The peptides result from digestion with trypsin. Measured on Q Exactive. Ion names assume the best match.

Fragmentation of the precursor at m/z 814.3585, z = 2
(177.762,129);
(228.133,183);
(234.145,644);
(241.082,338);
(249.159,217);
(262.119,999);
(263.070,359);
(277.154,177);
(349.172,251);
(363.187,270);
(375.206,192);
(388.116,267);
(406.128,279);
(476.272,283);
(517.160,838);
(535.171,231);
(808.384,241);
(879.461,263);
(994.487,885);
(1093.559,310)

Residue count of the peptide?
It contains 15 residues.

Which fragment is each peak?
- y2, 234.145
- y3, 363.187
- y4, 476.272
- y9, 879.461
- y10, 994.487
- y11, 1093.559
- b3, 406.128
- b4, 535.171
- b2-H2O, 241.082
- b3-H2O, 388.116
- b4-H2O, 517.160
- internal GGF, 262.119
- internal DM(ox), 263.070

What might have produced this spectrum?
  (ac)-TDM(ox)EVDGGFAALESK (firm)